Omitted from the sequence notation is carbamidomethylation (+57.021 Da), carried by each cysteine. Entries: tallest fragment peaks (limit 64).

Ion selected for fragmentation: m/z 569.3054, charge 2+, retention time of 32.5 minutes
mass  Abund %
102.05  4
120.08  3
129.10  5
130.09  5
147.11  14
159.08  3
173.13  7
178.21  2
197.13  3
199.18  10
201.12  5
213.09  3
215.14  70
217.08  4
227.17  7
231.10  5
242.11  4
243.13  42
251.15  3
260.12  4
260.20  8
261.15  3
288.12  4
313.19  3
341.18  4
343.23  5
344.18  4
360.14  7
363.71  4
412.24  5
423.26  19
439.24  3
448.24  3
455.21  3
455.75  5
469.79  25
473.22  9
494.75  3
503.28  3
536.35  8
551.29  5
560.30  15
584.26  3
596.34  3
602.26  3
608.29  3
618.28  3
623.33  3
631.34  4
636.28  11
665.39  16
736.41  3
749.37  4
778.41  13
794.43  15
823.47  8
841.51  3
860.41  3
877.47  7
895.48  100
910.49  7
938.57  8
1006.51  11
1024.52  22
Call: LETEEIYIK
Estimated confidence: confident, 99%
Alternatives: n/a
Molecular formula: C52H84N10O18; Monoisotopic mass: 1136.5965 Da; Measured neutral mass: 1136.596 Da; Order not fixed by the main ion series: none
Fragment matches:
147.11 → y1
260.20 → y2
423.26 → y3
536.35 → y4
665.39 → y5
794.43 → y6
895.48 → y7
1024.52 → y8
243.13 → b2
344.18 → b3
473.22 → b4
602.26 → b5
129.10 → y1-H2O
130.09 → y1-NH3
877.47 → y7-H2O
439.24 → y7-H2O^2+
1006.51 → y8-H2O
455.21 → b4-H2O
584.26 → b5-H2O
860.41 → b7-H2O
215.14 → a2
560.30 → parent-H2O^2+
213.09 → ET-H2O internal
231.10 → ET internal
360.14 → ETE internal
102.05 → immonium E

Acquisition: Conditions of this sample: run type: standard; material: synthetic tryptic peptide pool. Spectra were acquired by HCD fragmentation; the instrument was Orbitrap Fusion ETD. These are synthetic peptides, not a digest.